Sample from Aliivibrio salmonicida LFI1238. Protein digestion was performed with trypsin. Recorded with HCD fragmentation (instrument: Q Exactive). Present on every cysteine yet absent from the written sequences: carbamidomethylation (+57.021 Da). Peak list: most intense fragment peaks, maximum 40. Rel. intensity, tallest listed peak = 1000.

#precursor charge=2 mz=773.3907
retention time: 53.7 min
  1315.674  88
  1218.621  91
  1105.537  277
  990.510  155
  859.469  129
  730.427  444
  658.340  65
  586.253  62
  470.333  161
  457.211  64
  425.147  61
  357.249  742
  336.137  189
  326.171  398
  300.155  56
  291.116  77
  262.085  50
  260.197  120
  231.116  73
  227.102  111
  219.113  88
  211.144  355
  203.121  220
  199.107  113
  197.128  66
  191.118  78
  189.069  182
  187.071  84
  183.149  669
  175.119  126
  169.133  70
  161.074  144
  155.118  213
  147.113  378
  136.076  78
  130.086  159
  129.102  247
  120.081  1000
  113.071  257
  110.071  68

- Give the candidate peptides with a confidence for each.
  VMPLDMEPTMLLR (0.90)

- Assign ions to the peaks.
  175.119: y1
730.427: y6
859.469: y7
990.510: y8
1105.537: y9
1218.621: y10
1315.674: y11
658.340: y11++
231.116: b2
203.121: a2
326.171: internal PLD
457.211: internal MPLD
586.253: internal PLDME

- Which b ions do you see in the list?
  b2.

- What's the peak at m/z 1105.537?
  The signal at m/z 1105.537 corresponds to y9, namely the last 9 residues (DMEPTMLLR), charge 1+.

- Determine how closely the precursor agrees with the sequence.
  The theoretical value, m/z 773.3955, yields a relative error of -6.2 ppm.